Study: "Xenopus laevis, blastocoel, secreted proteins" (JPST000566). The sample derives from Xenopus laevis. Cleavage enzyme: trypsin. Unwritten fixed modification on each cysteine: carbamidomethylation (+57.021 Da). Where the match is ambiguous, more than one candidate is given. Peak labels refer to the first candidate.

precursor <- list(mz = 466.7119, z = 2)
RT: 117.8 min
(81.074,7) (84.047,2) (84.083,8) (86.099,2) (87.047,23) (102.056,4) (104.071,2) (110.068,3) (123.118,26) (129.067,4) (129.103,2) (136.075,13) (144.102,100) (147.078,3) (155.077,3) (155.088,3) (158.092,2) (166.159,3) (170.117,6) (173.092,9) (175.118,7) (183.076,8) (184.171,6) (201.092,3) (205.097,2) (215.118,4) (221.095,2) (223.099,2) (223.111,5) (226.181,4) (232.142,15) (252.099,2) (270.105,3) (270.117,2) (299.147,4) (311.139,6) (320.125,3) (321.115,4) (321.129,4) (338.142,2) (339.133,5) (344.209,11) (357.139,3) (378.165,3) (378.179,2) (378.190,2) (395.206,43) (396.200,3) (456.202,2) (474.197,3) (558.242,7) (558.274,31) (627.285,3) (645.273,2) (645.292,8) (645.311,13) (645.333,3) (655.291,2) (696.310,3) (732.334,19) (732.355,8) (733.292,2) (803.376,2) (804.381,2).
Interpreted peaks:
  84.047 Imm-E-H2O
  102.056 a1
  136.075 Imm-Y
  158.092 y1-NH3
  173.092 a2
  175.118 y1
  183.076 b2-H2O
  201.092 b2
  215.118 y2-NH3
  232.142 y2
  270.105 b3-H2O
  320.125 internal-SSY-H2O
  338.142 internal-SSY
  357.139 b4-H2O
  378.179 y3-NH3
  395.206 y3
  558.274 y4
  627.285 y5-H2O
  645.292 y5
  732.334 y6
  803.376 y7
Peptide matches:
1. EASSYYGR (prob. 99%)
Mods: none
Precursor error: +6.1 ppm
Cleavages seen: 7 of 7
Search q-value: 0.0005
Neutral mass: 931.409 Da